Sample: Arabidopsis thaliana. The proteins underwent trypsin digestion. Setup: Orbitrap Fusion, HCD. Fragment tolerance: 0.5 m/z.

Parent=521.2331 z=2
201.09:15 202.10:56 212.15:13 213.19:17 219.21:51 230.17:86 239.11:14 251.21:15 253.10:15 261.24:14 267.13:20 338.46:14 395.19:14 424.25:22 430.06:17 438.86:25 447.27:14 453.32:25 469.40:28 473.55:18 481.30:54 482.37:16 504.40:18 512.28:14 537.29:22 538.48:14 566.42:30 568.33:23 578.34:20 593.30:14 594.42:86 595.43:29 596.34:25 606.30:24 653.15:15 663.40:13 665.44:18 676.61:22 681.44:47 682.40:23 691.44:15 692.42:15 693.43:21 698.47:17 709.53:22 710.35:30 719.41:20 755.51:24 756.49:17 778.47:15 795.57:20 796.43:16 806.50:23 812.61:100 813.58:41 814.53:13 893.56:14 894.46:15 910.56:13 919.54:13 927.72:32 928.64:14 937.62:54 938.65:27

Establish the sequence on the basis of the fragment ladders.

Precursor m/z 521.2331 at 2+ works out to 1040.452 Da neutral mass.

In the y series, reading runs from the C-terminus and begins at water plus a proton (19.018):
y2 219.21: +200.19 = a gap that may be A + E, or C + P, or L/I + S, or T + V (this step gives no order)
y4 469.40: +250.19 = a gap that may be C + F, or C + M(+15.99), or H + L/I, or S + Y (this step gives no order)
y6 698.47: +229.07 = a gap that may be D + N, or K/Q + T (this step gives no order)
y7 755.51: +57.04 = G
y8 812.61: +57.10 = G
y9 927.72: +115.11 = D
Subtracting the last y ion from MH+: 113.74 = N

b series from the N-terminal end, starting value H+ (1.007):
b2 230.17: +229.16 = a gap that may be D + N, or K/Q + T (this step gives no order)
b 710.35: +480.18 = a gap of unknown composition
b 910.56: +200.21 = a gap that may be A + E, or C + P, or L/I + S, or T + V (this step gives no order)
Final b -> MH+ less water: 112.89 = L/I

Given the precursor mass, the b ion at 710.35 and the y ion at 469.40 break bonds that are 137.28 apart: H
Given the precursor mass, the b ion at 710.35 and the y ion at 219.21 break bonds that are 112.91 apart: L/I
Given the precursor mass, the b ion at 910.56 and the y ion at 219.21 break bonds that are 87.30 apart: S

What the steps support is NDGG{229.07}HLSL; they leave the rest open. Read L as L or I.

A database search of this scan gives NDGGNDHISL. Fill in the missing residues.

ND accounts for the 229.07 gap (calc. 229.070).
The whole peptide comes to 1040.452 Da, against 1040.452 measured.

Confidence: 0.99
Assignments: 812.61 is y8, 230.17 is b2, 202.10 is a2, 219.21 is y2, 681.44 is y6-NH3, 813.58 is y8 M+1, 927.72 is y9, 710.35 is b7, 469.40 is y4, 755.51 is y7, 682.40 is y6-NH3 M+1, 213.19 is b2-NH3, 698.47 is y6, 512.28 is prec-H2O++, 928.64 is y9 M+1, 910.56 is b9, 212.15 is b2-H2O